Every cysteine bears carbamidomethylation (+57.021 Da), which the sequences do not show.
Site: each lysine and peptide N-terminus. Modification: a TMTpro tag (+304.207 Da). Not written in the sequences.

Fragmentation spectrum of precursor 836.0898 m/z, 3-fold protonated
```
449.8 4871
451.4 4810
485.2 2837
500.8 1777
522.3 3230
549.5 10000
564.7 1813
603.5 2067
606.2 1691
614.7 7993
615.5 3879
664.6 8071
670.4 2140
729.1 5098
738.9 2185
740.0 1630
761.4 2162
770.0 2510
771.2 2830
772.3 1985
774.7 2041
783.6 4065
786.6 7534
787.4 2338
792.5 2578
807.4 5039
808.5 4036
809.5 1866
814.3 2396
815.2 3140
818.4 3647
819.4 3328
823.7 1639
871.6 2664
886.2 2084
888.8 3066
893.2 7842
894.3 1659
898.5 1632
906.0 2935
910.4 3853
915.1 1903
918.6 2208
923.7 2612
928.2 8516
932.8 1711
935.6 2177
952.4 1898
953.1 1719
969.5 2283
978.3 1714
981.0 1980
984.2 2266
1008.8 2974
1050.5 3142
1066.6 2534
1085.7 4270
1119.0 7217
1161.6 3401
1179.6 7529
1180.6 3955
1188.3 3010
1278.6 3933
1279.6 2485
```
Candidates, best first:
1. LHDIN[Deamidated]AQMVEDQGFLDSLR (confident, 98%)
Mods: deamidation on N5 | Elemental formula: C102[13C]7H173N27[15N]2O36S | Precursor mass error: -0.7 ppm | Matched intensity: 38% | Protein's organism: Homo sapiens | Measured neutral mass: 2505.248 Da | Order not fixed by the main ion series: L1-D3, G13-F14, L15-D16, S17-R19
Identified fragments:
```
449.8 4871 b5++
451.4 4810 ?
485.2 2837 b6++
500.8 1777 ?
522.3 3230 ?
549.5 10000 b7++
564.7 1813 ?
603.5 2067 y5
606.2 1691 ?
614.7 7993 ?
615.5 3879 ?
664.6 8071 b9++
670.4 2140 b3
729.1 5098 b10++
738.9 2185 ?
740.0 1630 ?
761.4 2162 ?
770.0 2510 ?
771.2 2830 ?
772.3 1985 ?
774.7 2041 ?
783.6 4065 b4
786.6 7534 b11++
787.4 2338 ?
792.5 2578 ?
807.4 5039 y7
808.5 4036 ?
809.5 1866 ?
814.3 2396 ?
815.2 3140 ?
818.4 3647 ?
819.4 3328 ?
823.7 1639 ?
871.6 2664 ?
886.2 2084 ?
888.8 3066 ?
893.2 7842 ?
894.3 1659 ?
898.5 1632 b5
906.0 2935 ?
910.4 3853 ?
915.1 1903 ?
918.6 2208 ?
923.7 2612 ?
928.2 8516 ?
932.8 1711 ?
935.6 2177 y8
952.4 1898 b14++ or b6-NH3
953.1 1719 ?
969.5 2283 b6
978.3 1714 ?
981.0 1980 ?
984.2 2266 ?
1008.8 2974 ?
1050.5 3142 y9
1066.6 2534 b16++
1085.7 4270 ?
1119.0 7217 ?
1161.6 3401 ?
1179.6 7529 y10
1180.6 3955 y10 13C
1188.3 3010 ?
1278.6 3933 y11
1279.6 2485 y11 13C
```

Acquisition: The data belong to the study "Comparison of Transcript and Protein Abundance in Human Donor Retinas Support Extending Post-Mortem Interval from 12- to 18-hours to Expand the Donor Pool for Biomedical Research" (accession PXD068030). The sample originates from Homo sapiens. Recorded for this sample: material: retina (macular punch inferior to fovea); mixed in multiplex: post-mortem interval 12 h and 18 h, 7 donors; fraction: high pH fraction 22% acetonitrile. The peptides come from proteins digested with trypsin. For these measurements the instrument was Orbitrap Eclipse and fragmentation was done by CID. Expect fragment mass errors of up to 0.5 m/z.